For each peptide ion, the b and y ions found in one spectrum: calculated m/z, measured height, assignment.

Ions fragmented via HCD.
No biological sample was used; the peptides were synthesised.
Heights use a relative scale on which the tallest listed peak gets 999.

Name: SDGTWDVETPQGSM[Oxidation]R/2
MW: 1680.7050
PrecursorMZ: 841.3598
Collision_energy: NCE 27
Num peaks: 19
175.119 80 y1
203.066 30 b2
260.088 20 b3
322.154 20 y2
361.135 170 b4
466.208 120 y4
547.215 80 b5
661.296 100 y11(2+)
662.242 160 b6
691.319 999 y6
740.330 20 y13(2+)
761.310 180 b7
792.367 659 y7
890.353 110 b8
921.409 879 y8
991.400 150 b9
1020.478 340 y9
1135.505 539 y10
1321.584 150 y11

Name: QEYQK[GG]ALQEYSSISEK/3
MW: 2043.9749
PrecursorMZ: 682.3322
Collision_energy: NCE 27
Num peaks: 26
147.113 120 y1
258.108 230 b2
276.155 50 y2
363.187 340 y3
407.203 70 y7(2+)
421.172 130 b3
431.706 30 b6(2+)
476.271 90 y4
488.248 50 b7(2+)
535.754 120 y9(2+)
549.230 130 b4
552.278 60 b8(2+)
563.304 260 y5
592.296 40 y10(2+)
616.799 40 b9(2+)
650.336 739 y6
748.883 180 y12(2+)
791.368 40 b5
813.399 889 y7
862.405 170 b6
894.444 140 y14(2+)
942.441 999 y8
975.489 110 b7
1070.500 679 y9
1183.584 150 y10
1254.621 100 y11

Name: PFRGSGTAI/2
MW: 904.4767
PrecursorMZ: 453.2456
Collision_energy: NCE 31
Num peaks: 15
132.102 999 y1
203.139 569 y2
245.128 30 b2
273.145 30 b5(2+)
301.656 60 b6(2+)
352.180 190 b7(2+)
387.698 50 b8(2+)
401.230 90 b3
458.251 30 b4
545.283 50 b5
602.305 270 b6
661.363 80 y7
703.352 769 b7
774.389 949 b8
808.431 200 y8

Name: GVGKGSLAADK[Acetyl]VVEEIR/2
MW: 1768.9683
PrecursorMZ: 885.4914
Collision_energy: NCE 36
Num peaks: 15
157.097 50 b2
175.119 310 y1
288.203 420 y2
399.235 80 b5
417.246 160 y3
546.288 160 y4
645.357 240 y5
744.425 180 y6
914.531 679 y7
1029.557 410 y8
1100.595 699 y9
1171.632 999 y10
1284.716 400 y11
1371.748 320 y12
1428.769 969 y13

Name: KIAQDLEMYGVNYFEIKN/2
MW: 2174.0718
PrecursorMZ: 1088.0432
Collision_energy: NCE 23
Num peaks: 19
242.186 143 b2
261.156 357 y2
374.240 214 y3
503.282 71 y4
556.309 999 b5
650.351 71 y5
669.393 143 b6
763.371 143 b13(2+)
798.436 214 b7
813.414 71 y6
901.427 214 b15(2+)
927.457 143 y7
929.476 143 b8
957.969 214 b16(2+)
1022.016 357 b17(2+)
1083.547 214 y9
1092.539 214 b9
1246.610 143 y10
1377.651 71 y11

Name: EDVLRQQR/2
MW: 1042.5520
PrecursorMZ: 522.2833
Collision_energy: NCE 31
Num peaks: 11
175.119 230 y1
245.077 90 b2
294.172 20 y4(2+)
303.178 40 y2
344.145 70 b3
350.714 20 y5(2+)
400.248 999 y6(2+)
431.236 90 y3
457.762 150 y7(2+)
613.330 30 b5
869.448 80 b7

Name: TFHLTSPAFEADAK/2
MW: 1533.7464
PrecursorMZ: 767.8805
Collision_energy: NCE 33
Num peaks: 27
147.113 240 y1
218.150 310 y2
249.123 40 b2
333.177 100 y3
386.182 999 b3
404.214 180 y4
468.227 10 y9(2+)
499.266 200 b4
501.756 20 b9(2+)
533.257 120 y5
566.277 10 b10(2+)
600.314 90 b5
643.822 350 y12(2+)
680.325 140 y6
687.346 80 b6
717.357 40 y13(2+)
751.362 30 y7
848.415 390 y8
855.436 60 b8
935.447 250 y9
1002.504 40 b9
1036.495 599 y10
1131.547 50 b10
1149.579 320 y11
1286.638 50 y12
1317.611 40 b12
1388.648 20 b13

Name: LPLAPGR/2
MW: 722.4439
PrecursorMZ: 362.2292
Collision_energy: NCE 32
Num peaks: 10
175.119 230 y1
211.144 310 b2
232.140 10 y2
305.687 340 y6(2+)
324.228 10 b3
329.193 430 y3
395.265 10 b4
400.230 919 y4
513.314 999 y5
610.367 320 y6